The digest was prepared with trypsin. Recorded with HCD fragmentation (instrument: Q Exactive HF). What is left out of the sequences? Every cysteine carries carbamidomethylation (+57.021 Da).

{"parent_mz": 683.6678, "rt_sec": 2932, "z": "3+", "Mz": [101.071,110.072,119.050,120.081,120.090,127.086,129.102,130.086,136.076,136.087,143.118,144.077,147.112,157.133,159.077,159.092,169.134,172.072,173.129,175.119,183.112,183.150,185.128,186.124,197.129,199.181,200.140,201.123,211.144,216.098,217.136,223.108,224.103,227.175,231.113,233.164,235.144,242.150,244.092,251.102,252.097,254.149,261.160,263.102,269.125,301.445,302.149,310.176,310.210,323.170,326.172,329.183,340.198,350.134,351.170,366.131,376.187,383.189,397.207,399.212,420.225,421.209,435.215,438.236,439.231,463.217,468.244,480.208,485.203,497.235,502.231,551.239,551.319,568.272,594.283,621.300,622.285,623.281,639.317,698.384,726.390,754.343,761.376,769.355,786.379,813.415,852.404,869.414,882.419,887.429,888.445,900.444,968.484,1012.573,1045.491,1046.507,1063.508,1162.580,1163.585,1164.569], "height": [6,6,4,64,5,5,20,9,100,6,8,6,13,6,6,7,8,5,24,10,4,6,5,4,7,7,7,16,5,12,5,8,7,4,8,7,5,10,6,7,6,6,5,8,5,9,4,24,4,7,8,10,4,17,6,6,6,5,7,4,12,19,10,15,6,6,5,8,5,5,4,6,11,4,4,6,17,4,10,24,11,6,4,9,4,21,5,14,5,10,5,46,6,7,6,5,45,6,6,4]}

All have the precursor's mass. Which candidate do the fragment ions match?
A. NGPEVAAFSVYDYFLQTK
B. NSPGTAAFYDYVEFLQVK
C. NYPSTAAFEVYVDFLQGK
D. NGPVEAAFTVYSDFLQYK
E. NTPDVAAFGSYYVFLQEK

Selected: D, NGPVEAAFTVYSDFLQYK.

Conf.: 99%
Fragment annotation: 101.07 (Q immonium); 120.08 (F immonium); 129.10 (y1-H2O); 130.09 (y1-NH3); 136.08 (Y immonium); 144.08 (a2); 147.11 (y1); 169.13 (internal PV-CO); 172.07 (b2); 173.13 (internal TV-CO); 183.11 (internal TV-H2O); 197.13 (internal PV); 201.12 (internal TV); 223.11 (internal YS-CO); 233.16 (internal FL-CO); 242.15 (internal LQ); 251.10 (internal YS); 252.10 (b3-NH3); 254.15 (internal GPV); 261.16 (internal FL); 263.10 (internal DF); 269.13 (b3); 310.18 (y2); 326.17 (internal PVE); 350.13 (internal SDF); 351.17 (b4-NH3); 366.13 (internal YSD); 376.19 (internal DFL); 397.21 (internal PVEA); 420.23 (y3-H2O); 421.21 (y3-NH3); 438.24 (y3); 463.22 (internal SDFL); 468.24 (internal PVEAA); 480.21 (b5-NH3); 497.24 (b5); 551.32 (y4); 568.27 (b6); 621.30 (b7-H2O); 622.29 (b7-NH3); 639.32 (b7); 698.38 (y5); 769.36 (b8-NH3); 786.38 (b8); 813.42 (y6); 869.41 (b9-H2O); 887.43 (b9); 900.44 (y7); 968.48 (b10-H2O); 1045.49 (y8-H2O); 1063.51 (y8); 1162.58 (y9); 1163.59 (y9 isotope)